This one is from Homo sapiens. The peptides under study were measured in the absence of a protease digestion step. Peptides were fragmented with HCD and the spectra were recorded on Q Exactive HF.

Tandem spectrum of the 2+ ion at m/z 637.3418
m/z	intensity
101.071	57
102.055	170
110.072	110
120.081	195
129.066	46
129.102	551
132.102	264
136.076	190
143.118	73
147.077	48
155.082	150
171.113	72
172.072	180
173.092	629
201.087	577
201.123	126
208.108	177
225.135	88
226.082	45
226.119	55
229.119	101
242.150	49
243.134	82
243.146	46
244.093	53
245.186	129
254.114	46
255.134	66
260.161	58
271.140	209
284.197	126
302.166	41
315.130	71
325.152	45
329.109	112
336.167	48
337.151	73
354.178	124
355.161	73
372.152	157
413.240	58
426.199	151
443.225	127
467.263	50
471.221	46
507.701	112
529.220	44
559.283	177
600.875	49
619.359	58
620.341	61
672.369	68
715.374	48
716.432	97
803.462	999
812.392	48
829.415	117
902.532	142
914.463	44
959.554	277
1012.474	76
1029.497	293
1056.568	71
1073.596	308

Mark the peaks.
132.102	y1
245.186	y2
716.432	y6
803.462	y7
902.532	y8
959.554	y9
1073.596	y10
201.087	b2
315.130	b3
372.152	b4
471.221	b5
914.463	b9
1029.497	b10
1056.568	y10-NH3
1012.474	b10-NH3
173.092	a2
443.225	a5
172.072	NG internal
201.123	ID-CO internal
226.082	EN-H2O internal
229.119	ID internal
244.093	EN internal
271.140	NGV internal
102.055	imm(E)

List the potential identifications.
{"AENGVSSRIDIL": 0.99}